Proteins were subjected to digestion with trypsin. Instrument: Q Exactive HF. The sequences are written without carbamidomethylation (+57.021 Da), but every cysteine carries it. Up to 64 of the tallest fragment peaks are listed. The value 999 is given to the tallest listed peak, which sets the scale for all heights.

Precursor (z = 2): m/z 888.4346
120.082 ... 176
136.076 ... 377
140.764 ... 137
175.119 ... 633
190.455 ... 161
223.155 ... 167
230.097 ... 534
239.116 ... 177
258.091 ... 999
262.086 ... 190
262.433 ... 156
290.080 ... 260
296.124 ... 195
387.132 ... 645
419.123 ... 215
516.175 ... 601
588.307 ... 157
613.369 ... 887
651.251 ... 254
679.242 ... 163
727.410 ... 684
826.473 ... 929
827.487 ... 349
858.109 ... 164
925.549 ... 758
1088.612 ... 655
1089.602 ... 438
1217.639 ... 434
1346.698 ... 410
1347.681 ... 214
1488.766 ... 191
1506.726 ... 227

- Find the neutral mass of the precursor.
  With 1.00728 as the proton mass, (m/z − 1.00728) × 2 = 1774.855 Da.

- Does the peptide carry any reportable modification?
  No.

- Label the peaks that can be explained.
  136.076 Imm-Y; 175.119 y1; 230.097 internal PC-CO; 258.091 internal PC; 262.086 internal CE-CO; 290.080 internal CE; 387.132 internal PCE; 419.123 internal CEE; 516.175 internal PCEE; 613.369 y5; 679.242 internal PCEEY; 727.410 y6; 826.473 y7; 925.549 y8; 1088.612 y9; 1346.698 y11; 1506.726 y12

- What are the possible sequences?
  - ATPCEEYVVNPVLER | 0.99